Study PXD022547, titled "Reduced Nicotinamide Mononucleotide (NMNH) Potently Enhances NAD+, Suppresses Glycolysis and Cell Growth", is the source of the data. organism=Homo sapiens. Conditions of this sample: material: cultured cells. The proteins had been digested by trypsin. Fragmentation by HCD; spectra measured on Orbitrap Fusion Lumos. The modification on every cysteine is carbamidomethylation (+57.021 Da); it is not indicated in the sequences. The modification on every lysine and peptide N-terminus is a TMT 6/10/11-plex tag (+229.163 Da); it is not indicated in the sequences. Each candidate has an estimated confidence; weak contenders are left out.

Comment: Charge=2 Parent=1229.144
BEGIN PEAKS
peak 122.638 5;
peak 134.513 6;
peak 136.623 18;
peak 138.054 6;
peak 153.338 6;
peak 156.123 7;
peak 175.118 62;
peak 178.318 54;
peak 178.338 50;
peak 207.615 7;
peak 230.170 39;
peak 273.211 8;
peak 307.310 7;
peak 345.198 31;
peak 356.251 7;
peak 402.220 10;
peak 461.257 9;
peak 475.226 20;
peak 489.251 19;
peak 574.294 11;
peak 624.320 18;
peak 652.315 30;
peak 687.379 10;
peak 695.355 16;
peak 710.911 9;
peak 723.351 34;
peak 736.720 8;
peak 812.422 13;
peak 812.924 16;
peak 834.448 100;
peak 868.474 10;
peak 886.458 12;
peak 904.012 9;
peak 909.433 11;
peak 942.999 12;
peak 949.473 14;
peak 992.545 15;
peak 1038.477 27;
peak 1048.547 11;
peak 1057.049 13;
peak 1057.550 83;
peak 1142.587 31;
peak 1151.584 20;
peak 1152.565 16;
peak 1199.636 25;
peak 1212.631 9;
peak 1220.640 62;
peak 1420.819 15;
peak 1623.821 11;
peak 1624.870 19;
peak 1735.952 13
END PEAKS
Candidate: DGSYAWEIKDFLVGQDR
Match confidence: 99%
Also possible: n/a
Mods: only the fixed ones | Molecular formula: C106[13C]8H171N25[15N]2O33 | Intensity explained: 54% | Backbone bonds with an ion: 13 of 16 | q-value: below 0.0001 | Protein: LRP chaperone MESD (MESD, Q14696) | Location: 163-179 | Neutral mass: 2456.273 Da | Order not shown by the fragments: I8-K9, G14-D16
Ions assigned:
BEGIN PEAKS
peak 122.638 5 none;
peak 134.513 6 none;
peak 136.623 18 none;
peak 138.054 6 none;
peak 153.338 6 none;
peak 156.123 7 none;
peak 175.118 62 y1;
peak 178.318 54 none;
peak 178.338 50 none;
peak 207.615 7 none;
peak 230.170 39 intact tag;
peak 273.211 8 none;
peak 307.310 7 none;
peak 345.198 31 b1;
peak 356.251 7 none;
peak 402.220 10 b2;
peak 461.257 9 a3;
peak 475.226 20 y4;
peak 489.251 19 b3;
peak 574.294 11 y5;
peak 624.320 18 a4;
peak 652.315 30 b4;
peak 687.379 10 y6;
peak 695.355 16 a5;
peak 710.911 9 none;
peak 723.351 34 b5;
peak 736.720 8 none;
peak 812.422 13 b10(2+);
peak 812.924 16 b10(2+) iso1;
peak 834.448 100 y7;
peak 868.474 10 none;
peak 886.458 12 none;
peak 904.012 9 none;
peak 909.433 11 b6;
peak 942.999 12 none;
peak 949.473 14 y8;
peak 992.545 15 none;
peak 1038.477 27 b7;
peak 1048.547 11 y16-17(2+);
peak 1057.049 13 y16(2+);
peak 1057.550 83 none;
peak 1142.587 31 none;
peak 1151.584 20 none;
peak 1152.565 16 none;
peak 1199.636 25 none;
peak 1212.631 9 none;
peak 1220.640 62 precursor-17(2+);
peak 1420.819 15 none;
peak 1623.821 11 none;
peak 1624.870 19 none;
peak 1735.952 13 none
END PEAKS